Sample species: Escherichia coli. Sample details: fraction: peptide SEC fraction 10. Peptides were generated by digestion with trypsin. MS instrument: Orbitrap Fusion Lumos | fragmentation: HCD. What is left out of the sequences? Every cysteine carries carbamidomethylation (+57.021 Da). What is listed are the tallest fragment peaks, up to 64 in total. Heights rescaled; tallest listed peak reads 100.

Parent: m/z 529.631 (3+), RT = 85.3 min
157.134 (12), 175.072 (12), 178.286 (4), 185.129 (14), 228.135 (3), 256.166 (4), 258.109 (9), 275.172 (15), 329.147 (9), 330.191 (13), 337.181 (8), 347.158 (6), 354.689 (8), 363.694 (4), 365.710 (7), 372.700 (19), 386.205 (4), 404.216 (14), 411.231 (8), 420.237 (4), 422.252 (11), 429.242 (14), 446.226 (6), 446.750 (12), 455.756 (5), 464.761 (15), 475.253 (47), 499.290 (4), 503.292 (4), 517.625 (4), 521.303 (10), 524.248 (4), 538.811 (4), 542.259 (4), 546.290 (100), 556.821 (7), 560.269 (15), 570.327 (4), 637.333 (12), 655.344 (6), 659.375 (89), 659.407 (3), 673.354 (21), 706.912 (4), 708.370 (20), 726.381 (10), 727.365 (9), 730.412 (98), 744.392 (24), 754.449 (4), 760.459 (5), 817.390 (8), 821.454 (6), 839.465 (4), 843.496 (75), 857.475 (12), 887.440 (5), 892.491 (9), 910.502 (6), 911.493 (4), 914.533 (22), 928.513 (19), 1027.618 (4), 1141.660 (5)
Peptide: SSTAVNLALALAAEGAK (confidence 0.99)
PTMs: none; Calculated mass: 1585.8675 Da; Cleavages seen: 12 of 16; Taxon: Escherichia coli; Neutral mass: 1585.871 Da; Residues the ladder does not order: T3-A4, G15-K17
Identified fragments:
- y3 +GAK, 275.172
- y4 +E, 404.216
- y5 +A, 475.253
- y6 +A, 546.290
- y7 +L, 659.375
- y7²⁺, 330.191
- y8 +A, 730.412
- y8²⁺, 365.710
- y9 +L, 843.496
- y9²⁺, 422.252
- y10 +A, 914.533
- y11 +L, 1027.618
- y12 +N, 1141.660
- y15²⁺ +TAV, 706.912
- b2 +SS, 175.072
- b4 +TA, 347.158
- b5 +V, 446.226
- b6 +N, 560.269
- b7 +L, 673.354
- b8 +A, 744.392
- b9 +L, 857.475
- b10 +A, 928.513
- y4-H2O, 386.205
- b3-H2O, 258.109
- b4-H2O, 329.147
- b6-H2O, 542.259
- b7-H2O, 655.344
- b8-H2O, 726.381
- b8-NH3, 727.365
- b9-H2O, 839.465
- b10-H2O, 910.502
- b10-NH3, 911.493
- LA-CO internal, 157.134
- LA internal, 185.129
- NL internal, 228.135
- ALA internal, 256.166